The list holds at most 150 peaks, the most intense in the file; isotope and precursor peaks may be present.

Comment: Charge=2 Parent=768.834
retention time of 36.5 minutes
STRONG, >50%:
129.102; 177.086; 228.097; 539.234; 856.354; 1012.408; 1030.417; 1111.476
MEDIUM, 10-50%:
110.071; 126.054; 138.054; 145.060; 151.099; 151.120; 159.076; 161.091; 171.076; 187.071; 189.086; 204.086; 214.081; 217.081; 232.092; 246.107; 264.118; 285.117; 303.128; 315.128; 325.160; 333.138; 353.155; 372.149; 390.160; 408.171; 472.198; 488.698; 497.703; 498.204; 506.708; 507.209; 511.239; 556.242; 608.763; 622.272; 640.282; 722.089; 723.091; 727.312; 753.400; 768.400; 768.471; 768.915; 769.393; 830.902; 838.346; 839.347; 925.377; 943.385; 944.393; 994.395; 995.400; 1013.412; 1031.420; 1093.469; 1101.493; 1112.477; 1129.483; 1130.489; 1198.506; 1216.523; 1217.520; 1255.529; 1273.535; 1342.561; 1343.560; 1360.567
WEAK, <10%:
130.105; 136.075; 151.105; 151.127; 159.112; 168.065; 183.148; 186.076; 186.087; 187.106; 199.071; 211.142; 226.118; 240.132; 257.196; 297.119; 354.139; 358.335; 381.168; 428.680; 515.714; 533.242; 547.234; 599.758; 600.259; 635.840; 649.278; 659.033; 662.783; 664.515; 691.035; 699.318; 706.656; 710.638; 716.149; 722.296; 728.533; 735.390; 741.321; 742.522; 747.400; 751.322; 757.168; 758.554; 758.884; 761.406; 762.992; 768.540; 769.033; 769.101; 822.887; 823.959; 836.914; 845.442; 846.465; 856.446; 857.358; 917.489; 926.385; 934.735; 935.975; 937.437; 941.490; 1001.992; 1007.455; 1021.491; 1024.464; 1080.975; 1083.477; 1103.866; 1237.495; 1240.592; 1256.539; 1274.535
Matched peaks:
110.071: immonium H
145.060: internal SG
159.076: b2
159.112: internal SV-CO
161.091: internal TS-CO
171.076: internal TS-H2O
177.086: y2
187.106: internal SV
189.086: internal TS
199.071: internal SE-H2O
214.081: internal SGS-H2O
217.081: internal SE
232.092: internal SGS
246.107: y3-H2O
264.118: y3
303.128: y4-H2O
325.160: a4
333.138: internal SGST
353.155: b4
381.168: internal GHW
390.160: y5-H2O
408.171: y5
428.680: b8^2
472.198: b9^2
506.708: b10-H2O^2
507.209: b10-H2O^2 13C
511.239: a5
515.714: b10^2
539.234: b5
556.242: b11-H2O^2
599.758: b12-H2O^2
600.259: b12-H2O^2 13C
608.763: b12^2
622.272: b6-H2O
640.282: b6
699.318: a7
727.312: b7
838.346: b8-H2O
839.347: b8-H2O 13C
856.354: b8
857.358: b8 13C
925.377: b9-H2O
926.385: b9-H2O 13C
943.385: b9
944.393: b9 13C
1012.408: b10-H2O
1013.412: b10-H2O 13C
1030.417: b10
1031.420: b10 13C
1101.493: a11
1111.476: b11-H2O
1112.477: b11-H2O 13C
1129.483: b11
1130.489: b11 13C
1198.506: b12-H2O
1216.523: b12
1217.520: b12 13C
1255.529: b13-H2O
1256.539: b13-H2O 13C
1273.535: b13
1274.535: b13 13C
1342.561: b14-H2O
1343.560: b14-H2O 13C
1360.567: b14
Peptide candidates:
  SAGHWTSESSVSGSTG, probability 99%
Formula: C62H93N19O27
Monoisotopic mass: 1535.6488 Da
Intensity explained: 57%
Protein match: Fibrinogen alpha chain (FGA, P02671)
Organism: Homo sapiens
Precursor neutral mass: 1535.653 Da

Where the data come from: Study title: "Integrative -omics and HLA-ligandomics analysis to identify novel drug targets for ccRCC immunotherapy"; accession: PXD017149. This one is from Homo sapiens. HLA ligandomics of clear cell renal cell carcinoma tumors, paired non-tumor kidney tissue and benign tissues was used to find tumor-exclusive HLA-presented peptides. These were intersected with ccRCC-enriched pathway genes from transcriptomics to propose immunotherapy targets. Recorded for this sample: material: tumor tissue; clinical group: clear cell renal cell carcinoma; extract: HLA class II peptides (Tü39 and L243 immunoprecipitation). No digest: the peptides were measured without adding a protease. The instrument in this experiment was LTQ Orbitrap; ions were fragmented by HCD.